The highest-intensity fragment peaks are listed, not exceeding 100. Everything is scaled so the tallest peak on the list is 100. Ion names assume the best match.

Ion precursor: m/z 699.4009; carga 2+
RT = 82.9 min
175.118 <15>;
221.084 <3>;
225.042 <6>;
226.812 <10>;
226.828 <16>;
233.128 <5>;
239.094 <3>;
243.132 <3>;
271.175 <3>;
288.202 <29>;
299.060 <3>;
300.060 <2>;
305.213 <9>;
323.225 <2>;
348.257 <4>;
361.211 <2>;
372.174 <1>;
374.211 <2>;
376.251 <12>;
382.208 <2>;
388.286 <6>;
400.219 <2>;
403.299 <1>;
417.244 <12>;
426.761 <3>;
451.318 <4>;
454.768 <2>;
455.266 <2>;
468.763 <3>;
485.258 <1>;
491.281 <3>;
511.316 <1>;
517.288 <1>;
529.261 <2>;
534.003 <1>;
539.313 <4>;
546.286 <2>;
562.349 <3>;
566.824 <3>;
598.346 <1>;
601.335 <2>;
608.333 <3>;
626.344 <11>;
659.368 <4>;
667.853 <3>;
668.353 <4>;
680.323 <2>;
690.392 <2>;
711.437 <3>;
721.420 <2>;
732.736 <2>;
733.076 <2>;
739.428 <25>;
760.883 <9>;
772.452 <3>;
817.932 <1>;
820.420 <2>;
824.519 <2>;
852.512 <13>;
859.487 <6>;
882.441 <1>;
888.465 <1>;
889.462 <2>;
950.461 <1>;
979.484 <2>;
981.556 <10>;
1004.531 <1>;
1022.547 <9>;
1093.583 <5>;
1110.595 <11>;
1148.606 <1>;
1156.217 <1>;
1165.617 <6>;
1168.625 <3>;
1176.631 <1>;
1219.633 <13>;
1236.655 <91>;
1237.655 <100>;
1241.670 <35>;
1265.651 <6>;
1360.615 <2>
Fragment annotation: 175.12 -> y1, 271.18 -> y2-17, 288.20 -> y2, 305.21 -> intact tag, 348.26 -> a1, 372.17 -> internal LEQ(deam), 376.25 -> b1, 400.22 -> y3-17, 417.24 -> y3, 485.26 -> internal LLEQ(deam), 511.32 -> a2, 529.26 -> y4-17, 539.31 -> b2, 546.29 -> y4, 598.35 -> a3, 608.33 -> b3-18, 626.34 -> b3, 659.37 -> y5, 690.39 -> prec-18^2, 711.44 -> a4, 721.42 -> b4-18, 739.43 -> b4, 772.45 -> y6, 824.52 -> a5, 852.51 -> b5, 859.49 -> y7, 981.56 -> b6, 1004.53 -> y8-18, 1022.55 -> y8, 1110.60 -> b7
Top hit: (tmtpro)-AYSLLEQ(deam)LR
Confidence: 0.99
Calculated monoisotopic mass: 1396.7887 Da
Mass error: -1.0 ppm
Intensity explained: 34%
Bond coverage: 8 of 8
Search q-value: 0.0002
Measured neutral mass: 1396.787 Da
Order not fixed by the main ion series: none

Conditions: Protease: trypsin. Instrument = Orbitrap Fusion Lumos.